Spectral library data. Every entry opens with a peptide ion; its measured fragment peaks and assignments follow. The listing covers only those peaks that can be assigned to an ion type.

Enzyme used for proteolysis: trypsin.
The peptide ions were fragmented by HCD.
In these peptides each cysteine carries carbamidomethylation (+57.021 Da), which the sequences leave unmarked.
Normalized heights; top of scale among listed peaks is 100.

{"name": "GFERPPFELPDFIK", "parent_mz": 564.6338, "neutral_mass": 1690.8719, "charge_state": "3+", "mz_array": [120.081, 129.102, 130.087, 147.113, 177.102, 183.149, 185.093, 205.098, 211.144, 213.087, 215.140, 243.134, 260.197, 286.150, 294.150, 310.177, 342.676, 360.155, 407.264, 471.226, 473.238, 480.733, 490.239, 522.294, 584.311, 587.295, 619.346, 679.878, 732.434, 744.402, 831.414, 861.478, 960.457, 1073.533, 1202.648], "intensity_array": [100, 15, 14, 28, 68, 3, 5, 11, 4, 35, 9, 6, 19, 8, 10, 15, 12, 41, 15, 4, 14, 6, 12, 6, 4, 5, 57, 10, 12, 23, 10, 10, 37, 4, 4], "ann": ["imm. F", "y1-H2O", "y1-NH3", "y1", "a2", "LP-CO internal", "PD-CO internal", "b2", "LP internal", "PD internal", "EL-CO internal", "EL internal", "y2", "ER internal", "b5++", "y5++", "b6++", "PDF internal", "y3", "PPFE internal", "LPDF internal", "b8++", "b4", "y4", "PPFEL internal", "b5", "y5", "y11++", "y6", "y12++", "b7", "y7", "b8", "b9", "y10"]}
Probability correct: 99%

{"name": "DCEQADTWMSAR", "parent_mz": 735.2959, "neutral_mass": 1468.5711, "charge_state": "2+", "mz_array": [102.056, 104.054, 133.043, 158.092, 159.077, 159.091, 175.120, 240.098, 246.156, 248.070, 258.109, 262.086, 276.065, 290.081, 333.188, 400.130, 405.108, 418.138, 447.204, 464.230, 524.238, 533.163, 650.309, 751.355, 849.355, 866.381, 937.420, 1048.445, 1065.483, 1176.515, 1177.507, 1194.512], "intensity_array": [45, 14, 8, 10, 29, 17, 58, 28, 16, 34, 11, 8, 100, 11, 52, 9, 39, 10, 9, 51, 11, 10, 46, 77, 12, 95, 97, 23, 80, 14, 16, 54], "ann": ["imm. E", "imm. M", "imm. C(cam)", "y1-NH3", "SA internal", "imm. W", "y1", "EQ-H2O internal", "y2", "a2", "EQ internal", "CE-CO internal", "b2", "CE internal", "y3", "CEQ-H2O internal", "b3", "CEQ internal", "y4-NH3", "y4", "y9-H2O++", "b4", "y5", "y6", "y7-NH3", "y7", "y8", "y9-NH3", "y9", "y10-H2O", "y10-NH3", "y10"]}
Probability correct: 99%

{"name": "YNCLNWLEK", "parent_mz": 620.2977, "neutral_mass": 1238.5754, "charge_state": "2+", "mz_array": [86.097, 87.056, 102.056, 129.103, 130.087, 133.043, 136.076, 147.113, 159.092, 200.140, 228.135, 243.135, 246.128, 250.120, 258.145, 261.088, 272.176, 273.135, 274.121, 275.081, 276.156, 278.114, 300.172, 301.130, 388.166, 389.241, 410.149, 414.215, 421.119, 429.214, 438.145, 502.210, 543.259, 574.246, 575.321, 672.335, 689.364, 802.448, 945.457, 962.481, 1059.501, 1076.518], "intensity_array": [22, 3, 1, 9, 8, 9, 100, 14, 8, 3, 3, 2, 5, 5, 11, 9, 4, 4, 3, 4, 9, 15, 3, 7, 8, 9, 1, 7, 3, 1, 6, 2, 1, 3, 9, 2, 14, 10, 1, 13, 3, 5], "ann": ["imm. L/I", "imm. N", "imm. E", "y1-H2O", "y1-NH3", "imm. C(cam)", "imm. Y", "y1", "imm. W", "LN-CO internal", "LN internal", "LE internal", "CL-CO internal", "a2", "y2-H2O", "b2-NH3", "WL-CO internal", "NW-CO internal", "CL internal", "NC internal", "y2", "b2", "WL internal", "NW internal", "NCL internal", "y3", "a3", "LNW internal", "b3-NH3", "WLE internal", "b3", "NCLN internal", "NWLE internal", "CLNW internal", "y4", "y5-NH3", "y5", "y6", "y7-NH3", "y7", "y8-NH3", "y8"]}
Probability correct: 99%